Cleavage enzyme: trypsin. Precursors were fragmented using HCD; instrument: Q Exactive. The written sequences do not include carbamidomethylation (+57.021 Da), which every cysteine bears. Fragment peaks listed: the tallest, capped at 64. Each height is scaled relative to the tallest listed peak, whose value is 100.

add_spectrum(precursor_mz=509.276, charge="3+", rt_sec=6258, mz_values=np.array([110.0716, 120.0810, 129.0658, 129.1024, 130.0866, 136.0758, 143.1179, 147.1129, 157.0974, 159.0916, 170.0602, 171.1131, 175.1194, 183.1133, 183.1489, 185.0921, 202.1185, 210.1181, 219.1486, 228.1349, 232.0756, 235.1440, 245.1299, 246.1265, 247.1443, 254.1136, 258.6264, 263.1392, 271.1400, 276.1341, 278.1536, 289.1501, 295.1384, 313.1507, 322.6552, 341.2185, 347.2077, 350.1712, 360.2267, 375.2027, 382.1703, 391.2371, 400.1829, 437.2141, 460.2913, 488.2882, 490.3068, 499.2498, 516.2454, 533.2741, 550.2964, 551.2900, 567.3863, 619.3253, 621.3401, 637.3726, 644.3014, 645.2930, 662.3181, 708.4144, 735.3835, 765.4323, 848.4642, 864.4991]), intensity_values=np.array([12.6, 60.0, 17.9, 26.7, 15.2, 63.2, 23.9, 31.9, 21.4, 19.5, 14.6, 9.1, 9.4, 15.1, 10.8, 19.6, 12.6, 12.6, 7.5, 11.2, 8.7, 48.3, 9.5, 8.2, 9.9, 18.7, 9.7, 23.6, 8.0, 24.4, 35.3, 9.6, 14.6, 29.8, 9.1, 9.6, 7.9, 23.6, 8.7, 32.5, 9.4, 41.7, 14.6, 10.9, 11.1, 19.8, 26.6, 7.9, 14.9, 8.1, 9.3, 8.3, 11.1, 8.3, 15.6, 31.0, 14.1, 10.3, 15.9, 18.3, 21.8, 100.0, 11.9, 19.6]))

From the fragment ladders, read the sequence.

Taking the precursor at m/z 509.276 with its charge of 3+, we get a neutral mass of 1524.806 Da.

y ions in order from the C-terminus, measured from water plus a proton (19.018):
y1 147.1129: +128.0951 = K
y2 278.1536: +131.0407 = M
y3 391.2371: +113.0835 = L/I
y4 490.3068: +99.0697 = V
y5 637.3726: +147.0658 = F
y6 708.4144: +71.0418 = A
y7 765.4323: +57.0179 = G
y8 864.4991: +99.0668 = V
Interval from the last y ion to the full peptide (MH+): 661.31 = residues not identified by this step

b series, N-terminal residue first, counted from a proton (1.007):
b2 263.1392: +262.1319 = possibly V + Y (order not shown)
b3 350.1712: +87.0320 = S
b ion 662.3181: +312.1469 = residues not identified by this step

Sequence with mass gaps: (262.1319 Da)S(312.1469 Da)VGAFVLMK. L is written for L/I.

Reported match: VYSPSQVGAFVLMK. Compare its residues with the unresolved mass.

VY weighs 262.132, for the gap of 262.1319.
PSQ weighs 312.143, for the gap of 312.1469.
Peptide mass: 1524.801 Da (calculated).

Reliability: very strong
Assigned peaks: y1 = 147.1129, y2 = 278.1536, y3 = 391.2371, y4 = 490.3068, y5 = 637.3726, y6 = 708.4144, y7 = 765.4323, y8 = 864.4991, b2 = 263.1392, b3 = 350.1712, b6 = 662.3181, y1-H2O = 129.1024, y1-NH3 = 130.0866, b2-H2O = 245.1299, b5-H2O = 516.2454, b6-H2O = 644.3014, b6-NH3 = 645.2930, a2 = 235.1440, int GA = 129.0658, int VG = 157.0974, int SP = 185.0921, int FV-CO = 219.1486, int QV = 228.1349, int FV = 247.1443, int GAF = 276.1341, int PSQ-H2O = 295.1384, int PSQ = 313.1507, int FVL = 360.2267, int VGAF = 375.2027, int SPSQ = 400.1829, immonium F = 120.0810, immonium Y = 136.0758